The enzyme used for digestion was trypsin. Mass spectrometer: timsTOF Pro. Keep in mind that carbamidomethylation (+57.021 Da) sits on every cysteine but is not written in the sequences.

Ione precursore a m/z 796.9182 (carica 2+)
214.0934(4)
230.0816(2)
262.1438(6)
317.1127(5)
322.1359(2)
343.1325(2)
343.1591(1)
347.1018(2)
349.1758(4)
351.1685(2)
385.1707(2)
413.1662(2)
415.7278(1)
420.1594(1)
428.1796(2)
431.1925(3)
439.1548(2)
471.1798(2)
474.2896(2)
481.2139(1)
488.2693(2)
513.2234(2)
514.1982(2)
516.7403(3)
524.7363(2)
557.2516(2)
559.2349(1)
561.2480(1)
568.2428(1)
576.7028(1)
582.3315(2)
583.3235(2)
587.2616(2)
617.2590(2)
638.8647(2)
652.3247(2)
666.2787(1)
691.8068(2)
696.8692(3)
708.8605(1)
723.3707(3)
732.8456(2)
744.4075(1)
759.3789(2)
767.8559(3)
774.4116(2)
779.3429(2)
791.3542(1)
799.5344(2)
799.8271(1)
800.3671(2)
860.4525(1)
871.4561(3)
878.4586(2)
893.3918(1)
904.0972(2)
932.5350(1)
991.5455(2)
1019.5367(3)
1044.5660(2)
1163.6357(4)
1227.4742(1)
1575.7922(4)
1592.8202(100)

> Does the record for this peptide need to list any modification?
No, there is none to report.

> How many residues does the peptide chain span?
14 amino acid residues.

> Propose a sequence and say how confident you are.
SNDITALRPYLSDK, secure

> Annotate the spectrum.
y2 at 262.1438 | b3 at 317.1127 | y3 at 349.1758 | b4-NH3 at 413.1662 | b5-H2O at 513.2234 | y10^2+ at 582.3315 | y11^2+ at 638.8647 | y13-H2O^2+ at 744.4075 | y7-H2O at 860.4525 | b8 at 871.4561 | y7 at 878.4586 | y8 at 991.5455 | y9-H2O at 1044.5660 | y10 at 1163.6357 | prec at 1592.8202

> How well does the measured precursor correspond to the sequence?
m/z (calc) = 796.9176; error = +0.8 ppm.

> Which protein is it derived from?
Uncharacterized lipoprotein YbjP (ybjP, P75818), residues 57 to 70.